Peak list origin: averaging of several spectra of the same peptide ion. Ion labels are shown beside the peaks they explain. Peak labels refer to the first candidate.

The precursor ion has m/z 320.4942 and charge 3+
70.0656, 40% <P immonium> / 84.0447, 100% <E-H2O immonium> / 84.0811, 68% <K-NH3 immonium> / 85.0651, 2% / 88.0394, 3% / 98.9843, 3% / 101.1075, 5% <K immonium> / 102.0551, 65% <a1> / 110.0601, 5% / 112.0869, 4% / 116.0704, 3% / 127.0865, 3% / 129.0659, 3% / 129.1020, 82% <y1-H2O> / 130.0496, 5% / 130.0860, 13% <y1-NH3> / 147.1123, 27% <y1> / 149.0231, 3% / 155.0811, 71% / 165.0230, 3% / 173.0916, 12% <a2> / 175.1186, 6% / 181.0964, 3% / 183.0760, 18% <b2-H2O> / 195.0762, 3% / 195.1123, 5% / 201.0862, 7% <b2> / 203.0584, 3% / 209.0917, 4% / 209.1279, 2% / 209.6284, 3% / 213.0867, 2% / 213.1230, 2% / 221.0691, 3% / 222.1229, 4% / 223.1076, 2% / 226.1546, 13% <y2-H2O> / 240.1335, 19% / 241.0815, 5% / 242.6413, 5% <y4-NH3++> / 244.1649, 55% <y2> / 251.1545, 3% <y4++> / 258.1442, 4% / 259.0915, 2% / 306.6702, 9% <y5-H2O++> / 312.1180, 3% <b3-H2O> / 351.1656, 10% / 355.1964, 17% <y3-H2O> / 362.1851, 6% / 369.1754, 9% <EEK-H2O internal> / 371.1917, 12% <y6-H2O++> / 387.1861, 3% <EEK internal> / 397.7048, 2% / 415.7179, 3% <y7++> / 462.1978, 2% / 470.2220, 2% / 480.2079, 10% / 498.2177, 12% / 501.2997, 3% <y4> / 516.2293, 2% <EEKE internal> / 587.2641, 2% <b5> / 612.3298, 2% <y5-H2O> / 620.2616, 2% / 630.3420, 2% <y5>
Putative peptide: EAEEKEPK (0.99)
PTMs: none | Chemical formula: C40H66N10O17 | Backbone bonds with an ion: 7 of 7 | Species: Mus musculus

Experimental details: Source organism: Mus musculus. The fragments were produced by HCD.